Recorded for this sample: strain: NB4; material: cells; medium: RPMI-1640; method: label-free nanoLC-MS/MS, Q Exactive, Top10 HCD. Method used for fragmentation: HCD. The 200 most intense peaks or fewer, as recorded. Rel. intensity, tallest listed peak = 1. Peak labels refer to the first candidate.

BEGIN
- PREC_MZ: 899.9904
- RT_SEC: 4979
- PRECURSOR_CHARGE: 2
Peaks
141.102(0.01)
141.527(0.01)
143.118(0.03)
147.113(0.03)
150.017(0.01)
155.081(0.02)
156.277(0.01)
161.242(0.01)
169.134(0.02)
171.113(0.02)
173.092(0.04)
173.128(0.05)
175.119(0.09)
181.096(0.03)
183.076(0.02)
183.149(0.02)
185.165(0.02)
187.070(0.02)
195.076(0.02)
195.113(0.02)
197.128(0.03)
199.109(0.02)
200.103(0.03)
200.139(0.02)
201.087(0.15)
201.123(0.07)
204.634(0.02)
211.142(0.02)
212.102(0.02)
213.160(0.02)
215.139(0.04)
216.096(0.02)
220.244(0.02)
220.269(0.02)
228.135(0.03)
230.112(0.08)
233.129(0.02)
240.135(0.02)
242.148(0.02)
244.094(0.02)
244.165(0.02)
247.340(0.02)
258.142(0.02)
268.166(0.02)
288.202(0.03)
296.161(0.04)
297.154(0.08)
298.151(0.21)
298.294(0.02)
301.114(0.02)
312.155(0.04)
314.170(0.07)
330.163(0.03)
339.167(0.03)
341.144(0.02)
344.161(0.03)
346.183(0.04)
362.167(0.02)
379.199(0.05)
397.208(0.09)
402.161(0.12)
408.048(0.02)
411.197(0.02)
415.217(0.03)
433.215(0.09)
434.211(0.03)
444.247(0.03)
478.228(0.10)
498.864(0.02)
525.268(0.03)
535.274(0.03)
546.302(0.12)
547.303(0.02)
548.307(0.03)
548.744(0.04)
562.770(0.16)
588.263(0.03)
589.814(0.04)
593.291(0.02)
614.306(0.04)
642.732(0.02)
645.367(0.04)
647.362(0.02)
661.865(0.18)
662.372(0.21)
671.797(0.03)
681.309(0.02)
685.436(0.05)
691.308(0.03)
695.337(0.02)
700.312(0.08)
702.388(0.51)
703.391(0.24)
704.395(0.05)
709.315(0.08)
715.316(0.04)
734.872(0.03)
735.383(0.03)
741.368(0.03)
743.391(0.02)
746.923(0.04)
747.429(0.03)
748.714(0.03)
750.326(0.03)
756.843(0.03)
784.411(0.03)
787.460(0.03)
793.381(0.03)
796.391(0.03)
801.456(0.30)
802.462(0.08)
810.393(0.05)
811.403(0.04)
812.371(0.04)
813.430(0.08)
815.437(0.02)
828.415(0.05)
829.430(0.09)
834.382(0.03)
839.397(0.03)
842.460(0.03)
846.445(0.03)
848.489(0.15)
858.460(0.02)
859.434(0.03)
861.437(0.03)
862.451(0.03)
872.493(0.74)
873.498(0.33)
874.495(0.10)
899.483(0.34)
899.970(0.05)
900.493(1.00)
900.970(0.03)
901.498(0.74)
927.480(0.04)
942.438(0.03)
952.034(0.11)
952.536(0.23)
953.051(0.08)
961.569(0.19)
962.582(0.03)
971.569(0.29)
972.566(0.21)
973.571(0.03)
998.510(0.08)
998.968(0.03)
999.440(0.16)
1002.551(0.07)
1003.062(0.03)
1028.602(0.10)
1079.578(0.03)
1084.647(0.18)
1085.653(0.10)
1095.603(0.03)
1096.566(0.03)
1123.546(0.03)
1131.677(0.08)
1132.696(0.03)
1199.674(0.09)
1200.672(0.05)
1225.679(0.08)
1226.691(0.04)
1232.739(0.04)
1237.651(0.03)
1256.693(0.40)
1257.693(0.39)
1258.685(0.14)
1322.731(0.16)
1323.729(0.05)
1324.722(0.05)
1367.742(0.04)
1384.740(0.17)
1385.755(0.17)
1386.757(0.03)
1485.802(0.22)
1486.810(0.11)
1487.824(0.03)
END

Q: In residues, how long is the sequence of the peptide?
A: Residue count: 18.

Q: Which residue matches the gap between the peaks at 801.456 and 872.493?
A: The gap amounts to 71.037; the matching residue is alanine (A) at residue mass 71.037.

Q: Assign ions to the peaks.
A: y1 +R at 175.119, y3 +GN at 346.183, y4 +S at 433.215, y5 +L at 546.302, y6 +V at 645.367, y7 +G at 702.388, y8 +V at 801.456, y9 +A at 872.493, y10 +V at 971.569, y11 +L at 1084.647, y12 +D at 1199.674, y13 +G at 1256.693, y14 +Q at 1384.740, y15 +T at 1485.802, b2 +EA at 201.087, b3 +I at 314.170, b4 +T at 415.217, b8 at 828.415, b9 +V at 927.480, b10 +A at 998.510, b2-H2O at 183.076, b3-H2O at 296.161, b4-H2O at 397.208, b5-H2O at 525.268, b8-H2O at 810.393, b11-H2O at 1079.578, a2 at 173.092, a9 at 899.483, int. VA-CO at 143.118, int. VA at 171.113, int. LS-CO at 173.128, int. LV-CO at 185.165, int. IT-H2O at 197.128, int. LS at 201.123, int. TQ-H2O at 212.102, int. LV at 213.160, int. IT at 215.139, int. AVG at 228.135, int. TQ at 230.112, int. LSG-H2O at 240.135, int. LSG at 258.142, int. QGD at 301.114, int. TQGD at 402.161, y5 isotope at 547.303, y7 isotope at 703.391, y7 2nd isotope at 704.395, y8 isotope at 802.462, b8-H2O isotope at 811.403, y9 isotope at 873.498, y9 2nd isotope at 874.495, y10 isotope at 972.566, y10 2nd isotope at 973.571, y11 isotope at 1085.653, y12 isotope at 1200.672, y13 isotope at 1257.693, y14 isotope at 1385.755, y14 2nd isotope at 1386.757, y15 isotope at 1486.810, y15 2nd isotope at 1487.824

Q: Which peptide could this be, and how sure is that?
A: EAITQGDLVAVGVLSGNR (prob. 0.99)

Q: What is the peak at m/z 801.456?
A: You are looking at y8 at m/z 801.456, which corresponds to the last 8 residues (VGVLSGNR), charge 1+.

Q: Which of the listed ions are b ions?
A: b2, b3, b4, b8, b9 and b10.

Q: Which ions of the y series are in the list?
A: y1, y3, y4, y5, y6, y7, y8, y9, y10, y11, y12, y13, y14 and y15.